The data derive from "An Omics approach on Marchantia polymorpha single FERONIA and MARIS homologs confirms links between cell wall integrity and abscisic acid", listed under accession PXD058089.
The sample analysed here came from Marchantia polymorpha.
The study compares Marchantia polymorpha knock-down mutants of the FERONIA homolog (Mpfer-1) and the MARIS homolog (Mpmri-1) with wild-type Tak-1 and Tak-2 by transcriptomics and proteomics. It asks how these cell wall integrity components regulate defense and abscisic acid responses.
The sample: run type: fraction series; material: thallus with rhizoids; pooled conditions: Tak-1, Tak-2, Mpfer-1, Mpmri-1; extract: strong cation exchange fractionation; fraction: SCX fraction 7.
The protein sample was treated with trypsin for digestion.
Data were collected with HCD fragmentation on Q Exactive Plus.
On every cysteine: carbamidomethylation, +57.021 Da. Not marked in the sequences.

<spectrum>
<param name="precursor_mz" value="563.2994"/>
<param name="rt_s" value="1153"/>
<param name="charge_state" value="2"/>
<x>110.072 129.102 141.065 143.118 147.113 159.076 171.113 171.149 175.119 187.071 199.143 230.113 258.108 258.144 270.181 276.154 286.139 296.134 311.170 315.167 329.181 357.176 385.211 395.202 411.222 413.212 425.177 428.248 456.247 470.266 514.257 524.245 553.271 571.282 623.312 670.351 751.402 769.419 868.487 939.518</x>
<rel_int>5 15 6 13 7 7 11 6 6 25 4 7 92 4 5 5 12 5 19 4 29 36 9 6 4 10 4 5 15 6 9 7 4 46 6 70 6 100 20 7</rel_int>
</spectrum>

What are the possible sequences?
ADAVVVGTHEK
Probability: 0.99
Could also be: n/a

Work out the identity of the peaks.
110.072 is imm. H | 129.102 is y1-H2O | 143.118 is int(AV-CO) | 147.113 is y1 | 159.076 is a2 | 171.113 is int(AV) | 171.149 is int(VV-CO) | 187.071 is b2 | 199.143 is int(VV) | 230.113 is a3 | 258.108 is b3 | 258.144 is y2-H2O | 270.181 is int(AVV) | 276.154 is y2 | 286.139 is int(DAV) | 296.134 is int(GTH) | 329.181 is a4 | 357.176 is b4 | 385.211 is y7 2+ | 395.202 is y3-H2O | 413.212 is y3 | 425.177 is int(GTHE) | 428.248 is a5 | 456.247 is b5 | 470.266 is y9 2+ | 514.257 is y4 | 553.271 is y5-H2O | 571.282 is y5 | 670.351 is y6 | 751.402 is y7-H2O | 769.419 is y7 | 868.487 is y8 | 939.518 is y9